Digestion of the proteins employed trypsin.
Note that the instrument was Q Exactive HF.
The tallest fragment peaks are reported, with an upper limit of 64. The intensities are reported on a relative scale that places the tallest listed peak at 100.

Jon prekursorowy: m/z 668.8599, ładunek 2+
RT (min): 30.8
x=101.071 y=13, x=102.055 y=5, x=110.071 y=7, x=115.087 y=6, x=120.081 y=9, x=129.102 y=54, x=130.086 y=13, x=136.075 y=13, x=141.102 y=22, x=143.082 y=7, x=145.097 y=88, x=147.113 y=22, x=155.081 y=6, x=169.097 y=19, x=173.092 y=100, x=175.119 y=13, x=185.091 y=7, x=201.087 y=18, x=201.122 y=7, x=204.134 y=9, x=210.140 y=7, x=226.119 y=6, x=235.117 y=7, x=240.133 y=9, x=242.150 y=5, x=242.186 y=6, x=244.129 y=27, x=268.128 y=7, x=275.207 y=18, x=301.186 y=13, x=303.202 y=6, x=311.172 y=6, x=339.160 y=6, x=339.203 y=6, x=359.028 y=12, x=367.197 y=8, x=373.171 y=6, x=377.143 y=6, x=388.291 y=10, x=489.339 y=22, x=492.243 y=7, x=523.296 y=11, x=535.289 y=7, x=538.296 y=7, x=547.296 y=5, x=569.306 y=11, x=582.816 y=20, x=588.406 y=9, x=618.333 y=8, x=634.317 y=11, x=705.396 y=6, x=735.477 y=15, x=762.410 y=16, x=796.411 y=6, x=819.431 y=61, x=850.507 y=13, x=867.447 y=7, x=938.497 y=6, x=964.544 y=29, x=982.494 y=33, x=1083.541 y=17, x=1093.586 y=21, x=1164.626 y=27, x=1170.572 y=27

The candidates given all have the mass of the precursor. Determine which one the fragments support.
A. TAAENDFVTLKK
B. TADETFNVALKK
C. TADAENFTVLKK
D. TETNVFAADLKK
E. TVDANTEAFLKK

Result: A, TAAENDFVTLKK. In terms of matched b and y ions, the counts are 16 for A, 7 for B, 9 for C, 4 for D and 5 for E.

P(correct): 99%
Interpreted peaks:
- 102.055: immonium E
- 115.087: AA-CO internal
- 120.081: immonium F
- 129.102: y1-H2O
- 130.086: y1-NH3
- 143.082: AA internal
- 145.097: a2
- 147.113: y1
- 155.081: b2-H2O
- 173.092: b2
- 201.087: AE internal
- 201.122: VT internal
- 226.119: b3-H2O
- 242.186: LK internal
- 244.129: b3
- 275.207: y2
- 373.171: b4
- 377.143: NDF internal
- 388.291: y3
- 489.339: y4
- 538.296: y9-H2O 2+
- 547.296: y9 2+
- 582.816: y10 2+
- 588.406: y5
- 618.333: y11 2+
- 735.477: y6
- 850.507: y7
- 964.544: y8
- 1093.586: y9
- 1164.626: y10
Another precursor seems to contribute: APSTYGGGLSVSSR [z=2] - b2 169.097, y1 175.119, y8 762.410, y9 819.431, y10 982.494, y11 1083.541, y12 1170.572